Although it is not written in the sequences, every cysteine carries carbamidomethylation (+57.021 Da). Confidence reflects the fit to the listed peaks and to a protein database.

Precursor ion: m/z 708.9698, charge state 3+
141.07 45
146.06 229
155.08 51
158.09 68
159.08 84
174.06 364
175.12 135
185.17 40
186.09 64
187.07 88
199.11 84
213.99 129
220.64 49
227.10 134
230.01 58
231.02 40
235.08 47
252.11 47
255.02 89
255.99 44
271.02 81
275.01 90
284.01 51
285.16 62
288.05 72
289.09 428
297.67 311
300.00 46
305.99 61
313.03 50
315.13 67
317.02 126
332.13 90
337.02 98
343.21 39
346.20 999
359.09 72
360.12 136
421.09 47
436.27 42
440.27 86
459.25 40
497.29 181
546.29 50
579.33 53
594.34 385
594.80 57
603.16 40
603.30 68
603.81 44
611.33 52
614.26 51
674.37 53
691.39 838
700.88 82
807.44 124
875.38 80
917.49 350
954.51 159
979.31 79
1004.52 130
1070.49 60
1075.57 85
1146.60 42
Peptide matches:
* [Carbamyl]-M[Oxidation]DAQDCQAAASPEPPGPPAR (90%)
Mass error: -5.9 ppm | Share of listed intensity explained: 54% | Residues the ladder does not order: M1-A8, P12-E13, P18-A19
Labelled peaks:
int AS-18 141.07
int PG 155.08
y(1)-17 158.09
int AS 159.08
y(1) 175.12
int DA 187.07
int PE-28 199.11
y(4)^2+ 220.64
int PE 227.10
y(6)^2+ 297.67
int DAQ 315.13
y(3) 343.21
y(7)^2+ 346.20
y(4) 440.27
y(9)^2+ 459.25
y(5) 497.29
y(6) 594.34
y(7)-17 674.37
y(7) 691.39
y(9) 917.49
y(10) 1004.52
y(11) 1075.57
y(12) 1146.60

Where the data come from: Source species: Homo sapiens. Digestion of the proteins employed trypsin. Peptides were fragmented with HCD.